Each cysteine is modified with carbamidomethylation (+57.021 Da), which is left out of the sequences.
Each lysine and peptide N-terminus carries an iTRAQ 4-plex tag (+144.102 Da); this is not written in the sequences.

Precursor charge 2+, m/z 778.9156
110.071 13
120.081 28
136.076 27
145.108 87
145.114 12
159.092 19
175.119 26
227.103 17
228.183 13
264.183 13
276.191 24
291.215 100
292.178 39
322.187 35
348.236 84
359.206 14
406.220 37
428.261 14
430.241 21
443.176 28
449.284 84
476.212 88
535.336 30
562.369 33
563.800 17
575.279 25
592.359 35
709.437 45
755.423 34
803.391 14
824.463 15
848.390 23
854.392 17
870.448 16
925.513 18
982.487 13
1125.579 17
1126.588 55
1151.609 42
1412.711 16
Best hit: FNPETDFLTGK
Posterior probability: 99%
Modifications: only the fixed ones; Molecular formula: C66[13C]6H109N15[15N]2O21; Calculated monoisotopic mass: 1555.8126 Da; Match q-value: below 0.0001; Order taken from the database: P3-E4
Assignments:
m/z 120.081: F immonium
m/z 145.108: cleaved tag
m/z 227.103: int(PE)
m/z 264.183: a1
m/z 291.215: y1
m/z 292.178: b1
m/z 348.236: y2
m/z 406.220: b2
m/z 443.176: int(PETD)
m/z 449.284: y3
m/z 562.369: y4
m/z 709.437: y5
m/z 824.463: y6
m/z 848.390: b6
m/z 925.513: y7
m/z 1151.609: y9

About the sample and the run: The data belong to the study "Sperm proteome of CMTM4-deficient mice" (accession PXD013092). The biological source of the sample is Mus musculus. Cleavage enzyme: trypsin. Data were collected on Q Exactive.